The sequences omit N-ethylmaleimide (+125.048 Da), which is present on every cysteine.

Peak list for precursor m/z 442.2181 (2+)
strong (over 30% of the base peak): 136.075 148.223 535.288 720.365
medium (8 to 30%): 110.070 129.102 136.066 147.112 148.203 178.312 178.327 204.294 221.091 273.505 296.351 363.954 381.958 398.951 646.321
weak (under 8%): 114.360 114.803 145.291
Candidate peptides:
1. YGQGPYAK, almost certain, 98%
PTMs: none
Formula: C41H58N10O12
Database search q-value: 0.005
Precursor neutral mass: 882.422 Da
Residues the ladder does not order: G4-A7
Ion assignments: y1-H2O+ = 129.102 | imm Y = 136.075 | y1+ = 147.112 | b2+ = 221.091 | y5+ = 535.288 | y6-NH3+ = 646.321 | y7+ = 720.365

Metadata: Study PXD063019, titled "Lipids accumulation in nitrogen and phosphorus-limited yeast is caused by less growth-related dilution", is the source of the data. Species listed for the study: Yarrowia lipolytica and Rhodotorula toruloides. Experimental condition: strain: IFO0880; material: cells; method: label-free data-dependent acquisition, Orbitrap Fusion Lumos. The digesting enzyme was trypsin. Fragmentation: HCD.